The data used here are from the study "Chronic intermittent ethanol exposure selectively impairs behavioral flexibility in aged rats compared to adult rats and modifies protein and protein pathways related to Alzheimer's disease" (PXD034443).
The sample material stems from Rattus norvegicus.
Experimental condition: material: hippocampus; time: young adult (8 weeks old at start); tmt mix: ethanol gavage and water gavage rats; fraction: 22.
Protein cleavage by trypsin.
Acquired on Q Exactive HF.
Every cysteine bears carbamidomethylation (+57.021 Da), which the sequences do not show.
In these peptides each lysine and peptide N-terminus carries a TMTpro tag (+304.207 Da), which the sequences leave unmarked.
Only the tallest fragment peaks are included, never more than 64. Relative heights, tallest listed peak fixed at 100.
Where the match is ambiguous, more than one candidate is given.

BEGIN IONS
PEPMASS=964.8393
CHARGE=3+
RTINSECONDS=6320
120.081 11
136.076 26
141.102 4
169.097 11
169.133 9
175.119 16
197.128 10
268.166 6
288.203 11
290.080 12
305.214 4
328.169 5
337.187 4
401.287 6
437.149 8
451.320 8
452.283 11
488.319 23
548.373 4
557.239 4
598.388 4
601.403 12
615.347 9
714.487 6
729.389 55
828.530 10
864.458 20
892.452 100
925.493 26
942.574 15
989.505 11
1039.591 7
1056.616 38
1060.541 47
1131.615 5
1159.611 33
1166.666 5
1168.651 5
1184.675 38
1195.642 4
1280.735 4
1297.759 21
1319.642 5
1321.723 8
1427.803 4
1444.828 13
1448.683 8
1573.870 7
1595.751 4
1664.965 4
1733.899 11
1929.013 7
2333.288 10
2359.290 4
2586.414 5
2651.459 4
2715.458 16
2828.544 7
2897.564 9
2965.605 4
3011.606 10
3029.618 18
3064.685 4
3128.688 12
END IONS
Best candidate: FYNYPAVCEFLQNNNLLSIIR
Chance of being right: 99%
Modified residues: only the fixed ones
Elemental formula: C127[13C]7H203N31[15N]2O36S
Protein: Serine/threonine-protein phosphatase 2B catalytic subunit beta isoform (Ppp3cb, P20651)
Protein positions: 268-288
Observed mass: 2891.496 Da
Order not shown by the fragments: none
Peak annotations:
ion	m/z
y1	175.119
y2	288.203
y3	401.287
y4	488.319
y5	601.403
y6	714.487
y7	828.530
y8	942.574
y9	1056.616
y10	1184.675
y11	1297.759
y12	1444.828
y13	1573.870
y14	1733.899
b1	452.283
b2	615.347
b3	729.389
b4	892.452
b5	989.505
b6	1060.541
b7	1159.611
b8	1319.642
b9	1448.683
b10	1595.751
y9-NH3	1039.591
y10-H2O	1166.666
y11-NH3	1280.735
y12-NH3	1427.803
a4	864.458
a7	1131.615
internal PA-CO	141.102
internal PA	169.097
internal PAV	268.166
internal CE	290.080
internal CEF	437.149
internal PAVCE	557.239
F immonium	120.081
Y immonium	136.076
cleaved tag	305.214